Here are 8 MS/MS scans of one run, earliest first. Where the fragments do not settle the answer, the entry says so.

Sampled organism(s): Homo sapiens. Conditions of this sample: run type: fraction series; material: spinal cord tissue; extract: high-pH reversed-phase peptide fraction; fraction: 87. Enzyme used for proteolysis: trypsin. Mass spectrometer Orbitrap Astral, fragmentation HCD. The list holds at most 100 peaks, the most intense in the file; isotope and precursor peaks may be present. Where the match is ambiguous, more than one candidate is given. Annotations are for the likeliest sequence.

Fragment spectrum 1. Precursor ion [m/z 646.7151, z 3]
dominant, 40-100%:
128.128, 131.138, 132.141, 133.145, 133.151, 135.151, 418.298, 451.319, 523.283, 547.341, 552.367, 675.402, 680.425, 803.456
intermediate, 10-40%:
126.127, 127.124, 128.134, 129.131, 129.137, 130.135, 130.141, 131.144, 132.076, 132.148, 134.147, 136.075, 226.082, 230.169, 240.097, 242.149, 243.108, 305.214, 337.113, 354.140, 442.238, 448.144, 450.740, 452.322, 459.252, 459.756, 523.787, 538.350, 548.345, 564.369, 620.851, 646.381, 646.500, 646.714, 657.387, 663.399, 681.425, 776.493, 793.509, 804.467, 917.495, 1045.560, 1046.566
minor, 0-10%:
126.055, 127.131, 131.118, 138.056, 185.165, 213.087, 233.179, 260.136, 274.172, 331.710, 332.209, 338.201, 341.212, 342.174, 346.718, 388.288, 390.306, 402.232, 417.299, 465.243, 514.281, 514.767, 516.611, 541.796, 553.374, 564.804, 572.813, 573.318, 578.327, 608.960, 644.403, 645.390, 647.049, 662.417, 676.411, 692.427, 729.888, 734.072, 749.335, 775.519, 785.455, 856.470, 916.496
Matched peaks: 552.367 y2, 547.341 b2, 133.145 tag reporter, 418.298 b1, 135.151 tag reporter, 451.319 y1, 132.141 tag reporter, 803.456 b4, 675.402 b3, 133.151 tag reporter, 131.138 tag reporter, 128.128 tag reporter, 127.124 tag reporter, 126.127 tag reporter, 134.147 tag reporter, 129.137 tag reporter, 130.141 tag reporter, 663.399 y3-H2O, 131.144 tag reporter, 646.714 p^3+, 305.214 intact tag, 130.135 tag reporter, 128.134 tag reporter, 917.495 b5, 129.131 tag reporter, 548.345 b2 13C, 1045.560 b6, 132.148 tag reporter, 1046.566 b6 13C, 657.387 b3-H2O, 776.493 y4-H2O, 452.322 y1 13C, 676.411 b3 13C, 553.374 y2 13C, 127.131 tag reporter, 785.455 b4-H2O, 390.306 a1, 342.174 internal NQV, 341.212 y3^2+, 647.049 p^3+ 13C
Candidate: [+304.2071]-LEQQNQVLETK[+304.2071]
Reliability: 90%
Chemical formula: C72[13C]14H146N18[15N]4O27 | Backbone bonds with an ion: 9 of 10 | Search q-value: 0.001 | Specificity: one end was not made by the enzyme | Residues the ladder does not order: V7-L8

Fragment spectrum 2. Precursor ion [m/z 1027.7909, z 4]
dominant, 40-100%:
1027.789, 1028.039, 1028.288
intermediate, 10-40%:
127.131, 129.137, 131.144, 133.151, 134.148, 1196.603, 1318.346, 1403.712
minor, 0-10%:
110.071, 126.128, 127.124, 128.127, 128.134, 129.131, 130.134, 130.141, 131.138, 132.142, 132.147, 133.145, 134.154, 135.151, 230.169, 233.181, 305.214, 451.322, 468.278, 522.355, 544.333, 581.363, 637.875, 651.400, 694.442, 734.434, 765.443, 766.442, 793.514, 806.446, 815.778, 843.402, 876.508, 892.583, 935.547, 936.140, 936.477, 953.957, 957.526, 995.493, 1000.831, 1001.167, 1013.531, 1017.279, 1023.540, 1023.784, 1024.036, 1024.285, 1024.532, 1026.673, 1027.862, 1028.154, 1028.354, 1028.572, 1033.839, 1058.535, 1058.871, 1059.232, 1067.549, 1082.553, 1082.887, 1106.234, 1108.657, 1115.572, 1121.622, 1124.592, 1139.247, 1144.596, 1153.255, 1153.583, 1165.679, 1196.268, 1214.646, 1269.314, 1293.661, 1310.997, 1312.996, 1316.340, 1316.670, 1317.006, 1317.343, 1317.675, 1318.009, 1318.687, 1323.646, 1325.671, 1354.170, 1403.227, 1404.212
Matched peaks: 1028.039 p^4+ 13C, 1027.789 p^4+, 1028.288 p^4+ 13C2, 129.137 tag reporter, 133.151 tag reporter, 1403.712 y20^2+, 127.131 tag reporter, 134.148 tag reporter, 1196.603 b27^3+ 13C, 131.144 tag reporter, 131.138 tag reporter, 936.477 y20^3+ 13C, 132.147 tag reporter, 1404.212 y20^2+ 13C, 135.151 tag reporter, 793.514 b4, 110.071 immonium H, 130.134 tag reporter, 133.145 tag reporter, 126.128 tag reporter, 129.131 tag reporter, 134.154 tag reporter, 1024.036 p-NH3^4+ 13C2, 936.140 y20^3+, 694.442 b3, 522.355 y2, 128.127 tag reporter, 130.141 tag reporter, 1023.784 p-NH3^4+ 13C, 468.278 b1, 451.322 y1, 1023.540 p-NH3^4+, 132.142 tag reporter, 1196.268 b27^3+, 1153.255 b26^3+, 765.443 y4, 581.363 b2, 935.547 y6, 127.124 tag reporter, 1000.831 y22^3+, 128.134 tag reporter, 892.583 b5, 843.402 y13^2+, 1108.657 b7, 1001.167 y22^3+ 13C, 651.400 y3, 1024.285 p-NH3^4+ 13C3, 1058.871 b23^3+ 13C, 1165.679 b8, 1115.572 y15-NH3^2+, 1058.535 b23^3+, 1153.583 b26^3+ 13C, 766.442 y4 13C, 305.214 intact tag
Candidate: [+304.2071]-YLIVVTDGHPLEGYK[+304.2071]EPC[+57.0215]GGLEDAVNEAK[+304.2071] with a sodium ion in place of a proton (+21.982 Da); the site is not settled
Reliability: 90%
Protein's organism: Homo sapiens

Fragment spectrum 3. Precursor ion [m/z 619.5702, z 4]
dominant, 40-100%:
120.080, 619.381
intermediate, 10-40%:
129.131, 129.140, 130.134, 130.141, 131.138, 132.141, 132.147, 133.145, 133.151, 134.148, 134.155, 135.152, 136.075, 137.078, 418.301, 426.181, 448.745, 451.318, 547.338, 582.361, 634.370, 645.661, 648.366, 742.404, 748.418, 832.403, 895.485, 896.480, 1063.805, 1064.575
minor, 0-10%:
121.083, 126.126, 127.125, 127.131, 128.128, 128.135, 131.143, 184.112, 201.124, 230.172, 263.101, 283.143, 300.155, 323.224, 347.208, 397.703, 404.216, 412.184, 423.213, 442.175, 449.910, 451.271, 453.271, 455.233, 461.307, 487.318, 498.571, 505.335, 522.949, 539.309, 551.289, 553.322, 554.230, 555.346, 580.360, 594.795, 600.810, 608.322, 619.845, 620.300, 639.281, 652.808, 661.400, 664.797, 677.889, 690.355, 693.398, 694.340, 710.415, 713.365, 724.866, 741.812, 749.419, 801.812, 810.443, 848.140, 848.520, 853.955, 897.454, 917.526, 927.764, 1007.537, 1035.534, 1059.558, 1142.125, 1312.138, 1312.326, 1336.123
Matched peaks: 120.080 immonium F, 451.318 y1, 136.075 immonium Y, 748.418 b4, 129.131 tag reporter, 130.141 tag reporter, 582.361 y2, 134.148 tag reporter, 418.301 b1, 130.134 tag reporter, 132.147 tag reporter, 135.152 tag reporter, 134.155 tag reporter, 132.141 tag reporter, 895.485 b5, 634.370 b3, 131.138 tag reporter, 133.145 tag reporter, 133.151 tag reporter, 129.140 tag reporter, 126.126 tag reporter, 693.398 y3-NH3, 710.415 y3, 127.125 tag reporter, 131.143 tag reporter, 749.419 b4 13C, 127.131 tag reporter, 128.135 tag reporter, 487.318 b2-H2O, 121.083 immonium F 13C, 455.233 y5-NH3^2+, 128.128 tag reporter, 505.335 b2
Candidate: [+304.2071]-ISENFYFDLNSEQMK[+304.2071] picked at isotope +2
Reliability: 99%
Chemical formula: C99[13C]14H171N21[15N]4O34S | Backbone bonds with an ion: 8 of 14 | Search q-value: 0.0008 | Protein's organism: Homo sapiens | Residues the ladder does not order: Y6-E12

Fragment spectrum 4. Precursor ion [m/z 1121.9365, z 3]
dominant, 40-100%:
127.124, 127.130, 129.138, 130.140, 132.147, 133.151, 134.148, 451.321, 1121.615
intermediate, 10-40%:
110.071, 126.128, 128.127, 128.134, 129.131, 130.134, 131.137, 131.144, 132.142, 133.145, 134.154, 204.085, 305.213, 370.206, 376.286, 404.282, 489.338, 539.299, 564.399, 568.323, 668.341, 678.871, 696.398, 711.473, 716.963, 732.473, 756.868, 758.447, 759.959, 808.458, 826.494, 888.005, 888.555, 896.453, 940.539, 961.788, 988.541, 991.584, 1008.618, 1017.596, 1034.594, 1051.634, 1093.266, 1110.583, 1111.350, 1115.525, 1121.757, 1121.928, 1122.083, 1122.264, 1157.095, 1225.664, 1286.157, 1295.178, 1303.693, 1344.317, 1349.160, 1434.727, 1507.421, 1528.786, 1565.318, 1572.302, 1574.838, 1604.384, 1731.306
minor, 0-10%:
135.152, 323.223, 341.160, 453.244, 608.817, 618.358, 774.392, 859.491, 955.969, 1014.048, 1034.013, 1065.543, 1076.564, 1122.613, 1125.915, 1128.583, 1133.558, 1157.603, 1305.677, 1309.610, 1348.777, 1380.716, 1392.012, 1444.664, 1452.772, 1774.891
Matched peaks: 132.147 tag reporter, 134.148 tag reporter, 127.124 tag reporter, 130.140 tag reporter, 133.151 tag reporter, 451.321 y1, 129.138 tag reporter, 127.130 tag reporter, 129.131 tag reporter, 1303.693 y8, 133.145 tag reporter, 131.137 tag reporter, 130.134 tag reporter, 305.213 intact tag, 539.299 y6^2+, 404.282 b1, 128.134 tag reporter, 131.144 tag reporter, 134.154 tag reporter, 128.127 tag reporter, 110.071 immonium H, 826.494 y4, 126.128 tag reporter, 564.399 y2, 376.286 a1, 711.473 y3, 132.142 tag reporter, 940.539 y5, 774.392 y10^2+, 135.152 tag reporter
Candidate: [+304.2071]-VRGRLYPWGVVEVEN[+0.9840]PEHNDFLK[+304.2071] picked at isotope +1
Reliability: 55%
Alternatives: [+304.2071]-VRGRLYPWGVVEVENPEHNDFLK[+304.2071] picked at isotope +2 (35%)
Protein's organism: Homo sapiens

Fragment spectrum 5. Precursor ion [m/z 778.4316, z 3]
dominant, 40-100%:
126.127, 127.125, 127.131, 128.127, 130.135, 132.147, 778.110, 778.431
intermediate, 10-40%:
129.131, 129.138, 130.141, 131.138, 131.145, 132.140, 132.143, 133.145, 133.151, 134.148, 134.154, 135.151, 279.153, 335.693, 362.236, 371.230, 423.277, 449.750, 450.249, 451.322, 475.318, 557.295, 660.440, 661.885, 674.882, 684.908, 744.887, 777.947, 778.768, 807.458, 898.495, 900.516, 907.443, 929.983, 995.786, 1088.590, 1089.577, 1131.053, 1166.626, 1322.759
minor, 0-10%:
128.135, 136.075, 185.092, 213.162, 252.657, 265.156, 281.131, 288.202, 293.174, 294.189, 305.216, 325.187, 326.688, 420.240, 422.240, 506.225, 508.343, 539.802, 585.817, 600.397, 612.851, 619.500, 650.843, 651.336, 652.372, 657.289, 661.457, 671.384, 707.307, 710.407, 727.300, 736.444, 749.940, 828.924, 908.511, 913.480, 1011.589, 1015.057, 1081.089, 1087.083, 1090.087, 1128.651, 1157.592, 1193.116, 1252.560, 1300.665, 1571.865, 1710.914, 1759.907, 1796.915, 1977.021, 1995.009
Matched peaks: 778.431 p^3+, 130.135 tag reporter, 132.147 tag reporter, 127.131 tag reporter, 127.125 tag reporter, 126.127 tag reporter, 128.127 tag reporter, 129.138 tag reporter, 135.151 tag reporter, 778.768 p^3+ 13C, 129.131 tag reporter, 131.138 tag reporter, 133.151 tag reporter, 133.145 tag reporter, 130.141 tag reporter, 134.148 tag reporter, 362.236 b1, 131.145 tag reporter, 132.143 tag reporter, 475.318 b2, 1166.626 y8-H2O, 807.458 y5, 134.154 tag reporter, 451.322 y1, 132.140 tag reporter, 929.983 y14^2+, 710.407 y4, 1759.907 y13, 508.343 y2, 128.135 tag reporter, 305.216 intact tag, 1300.665 b9, 136.075 immonium Y, 1710.914 b13
Candidate: [+304.2071]-GLVPTDYVEILPSDGK[+304.2071] + a sodium ion in place of a proton (+21.982 Da) (site open)
Reliability: 90%
Protein's organism: Homo sapiens

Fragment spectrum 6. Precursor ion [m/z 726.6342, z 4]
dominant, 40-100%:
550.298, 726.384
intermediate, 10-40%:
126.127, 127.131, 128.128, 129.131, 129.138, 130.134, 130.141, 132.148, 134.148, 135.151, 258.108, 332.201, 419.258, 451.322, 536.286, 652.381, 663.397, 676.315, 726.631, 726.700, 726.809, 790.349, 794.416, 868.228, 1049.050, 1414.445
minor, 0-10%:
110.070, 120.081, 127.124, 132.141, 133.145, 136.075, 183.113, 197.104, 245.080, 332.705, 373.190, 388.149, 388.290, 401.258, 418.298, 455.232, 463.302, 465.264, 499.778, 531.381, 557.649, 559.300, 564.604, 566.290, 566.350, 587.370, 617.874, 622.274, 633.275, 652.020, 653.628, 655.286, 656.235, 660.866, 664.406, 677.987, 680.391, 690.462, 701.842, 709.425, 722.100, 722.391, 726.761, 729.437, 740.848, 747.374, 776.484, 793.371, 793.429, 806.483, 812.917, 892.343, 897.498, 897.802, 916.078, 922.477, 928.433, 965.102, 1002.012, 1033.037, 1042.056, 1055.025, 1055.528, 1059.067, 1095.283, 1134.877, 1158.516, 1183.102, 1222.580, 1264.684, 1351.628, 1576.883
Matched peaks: 726.384 p^4+, 550.298 b2, 726.631 p^4+ 13C, 130.141 tag reporter, 134.148 tag reporter, 129.131 tag reporter, 128.128 tag reporter, 451.322 y1, 332.201 y3^2+, 129.138 tag reporter, 132.148 tag reporter, 127.131 tag reporter, 419.258 b1, 794.416 b4, 663.397 y3, 130.134 tag reporter, 126.127 tag reporter, 135.151 tag reporter, 1222.580 b8, 922.477 b5, 120.081 immonium F, 776.484 y4, 127.124 tag reporter, 133.145 tag reporter, 373.190 internal PFQ, 332.705 y3^2+ 13C, 132.141 tag reporter, 566.350 y2, 1351.628 b9, 664.406 y3 13C
Candidate: [+304.2071]-NMPFQDGQEFELSISVLPDK[+304.2071] picked at isotope +1
Reliability: 99%
Chemical formula: C118[13C]14H206N26[15N]4O40S | Backbone bonds with an ion: 10 of 19 | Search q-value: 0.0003 | Protein's organism: Homo sapiens | Residues the ladder does not order: P3-F4, D6-Q8, F10-V16

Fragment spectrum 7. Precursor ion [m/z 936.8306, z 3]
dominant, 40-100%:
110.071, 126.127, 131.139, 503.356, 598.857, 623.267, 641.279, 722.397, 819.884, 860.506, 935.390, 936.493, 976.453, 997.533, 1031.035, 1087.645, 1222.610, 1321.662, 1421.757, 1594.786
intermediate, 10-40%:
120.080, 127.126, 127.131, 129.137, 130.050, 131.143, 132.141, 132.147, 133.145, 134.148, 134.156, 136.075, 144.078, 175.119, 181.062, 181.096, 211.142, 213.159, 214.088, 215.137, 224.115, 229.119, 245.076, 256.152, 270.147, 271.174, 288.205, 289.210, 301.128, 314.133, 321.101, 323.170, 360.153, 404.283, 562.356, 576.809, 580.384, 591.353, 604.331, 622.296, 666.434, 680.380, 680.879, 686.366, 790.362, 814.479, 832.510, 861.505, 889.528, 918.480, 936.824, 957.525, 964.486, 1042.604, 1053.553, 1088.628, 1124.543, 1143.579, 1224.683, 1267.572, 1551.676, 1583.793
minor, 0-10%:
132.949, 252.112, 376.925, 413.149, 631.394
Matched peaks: 860.506 b5, 110.071 immonium H, 936.493 p^3+, 1321.662 y11, 126.127 tag reporter, 1031.035 y17^2+, 503.356 b2, 131.139 tag reporter, 1222.610 y10, 976.453 y8, 1087.645 b7, 133.145 tag reporter, 129.137 tag reporter, 1583.793 y13, 404.283 b1, 134.156 tag reporter, 175.119 y1, 832.510 a5, 604.331 b8-NH3^2+, 134.148 tag reporter, 936.824 p^3+ 13C, 131.143 tag reporter, 127.131 tag reporter, 288.205 y2, 790.362 y6, 132.141 tag reporter, 861.505 b5 13C, 132.147 tag reporter, 1224.683 b8, 136.075 immonium Y, 271.174 y2-NH3, 120.080 immonium F, 127.126 tag reporter
Candidate: [+304.2071]-VVEDLINHYVVVFSVDEEELR picked at isotope +1
Reliability: 99%
Chemical formula: C121[13C]7H200N28[15N]2O40 | Backbone bonds with an ion: 12 of 20 | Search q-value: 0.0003 | Protein's organism: Homo sapiens | Residues the ladder does not order: E3-D4, I6-N7, Y9-V10, V12-F13, S14-V15, D16-E19

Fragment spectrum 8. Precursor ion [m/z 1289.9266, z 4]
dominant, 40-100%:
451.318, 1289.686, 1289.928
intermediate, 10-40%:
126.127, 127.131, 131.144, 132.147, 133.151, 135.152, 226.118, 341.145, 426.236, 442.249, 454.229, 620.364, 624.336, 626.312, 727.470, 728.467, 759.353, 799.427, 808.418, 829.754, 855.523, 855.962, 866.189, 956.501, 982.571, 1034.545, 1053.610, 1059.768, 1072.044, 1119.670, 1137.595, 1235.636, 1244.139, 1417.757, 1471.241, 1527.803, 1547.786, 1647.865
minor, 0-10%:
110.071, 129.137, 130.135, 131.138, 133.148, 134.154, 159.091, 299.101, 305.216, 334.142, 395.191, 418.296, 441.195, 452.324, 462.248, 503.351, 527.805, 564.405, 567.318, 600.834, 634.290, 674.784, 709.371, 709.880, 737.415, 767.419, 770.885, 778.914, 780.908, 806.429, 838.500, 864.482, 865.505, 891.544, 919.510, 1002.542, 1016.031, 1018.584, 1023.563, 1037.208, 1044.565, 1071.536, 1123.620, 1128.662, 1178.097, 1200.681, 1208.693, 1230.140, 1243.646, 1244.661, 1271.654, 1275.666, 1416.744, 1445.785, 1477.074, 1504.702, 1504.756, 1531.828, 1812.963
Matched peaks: 451.318 y1, 1244.139 b20^2+ 13C, 1417.757 y9-NH3, 727.470 y3, 126.127 tag reporter, 133.151 tag reporter, 127.131 tag reporter, 1053.610 b7, 135.152 tag reporter, 442.249 b5^2+, 341.145 internal PQD, 454.229 internal PQDI, 1072.044 b17-NH3^2+, 131.144 tag reporter, 132.147 tag reporter, 855.962 b13-NH3^2+, 624.336 internal PQDILG, 956.501 b15-H2O^2+, 982.571 b6, 799.427 b12-NH3^2+, 1647.865 y26-NH3^2+, 728.467 y3 13C, 855.523 y4, 600.834 b8^2+, 1243.646 b20^2+, 709.371 y9-NH3^2+, 1016.031 b16^2+, 564.405 y2, 1071.536 b17-H2O^2+, 1416.744 b10, 503.351 b2, 129.137 tag reporter, 567.318 internal PQDIL, 305.216 intact tag, 1531.828 y10, 864.482 b13^2+, 134.154 tag reporter, 838.500 y4-NH3, 1200.681 b8, 130.135 tag reporter, 159.091 immonium W, 131.138 tag reporter, 709.880 y9-NH3^2+ 13C, 133.148 tag reporter, 452.324 y1 13C, 110.071 immonium H, 1018.584 y5
Candidate: [+304.2071]-VVHQDVAFTDPTLDSTEINVPQDILGIWVDPIDSTYQYIK[+304.2071] picked at isotope +3
Reliability: 85%
Chemical formula: C223[13C]14H364N50[15N]4O73 | Backbone bonds with an ion: 15 of 39 | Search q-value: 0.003 | Protein's organism: Homo sapiens | Residues the ladder does not order: V1-V2, H3-D5, T9-D10, P11-L13, D14-T16, E17-V20, P21-D30, P31-T35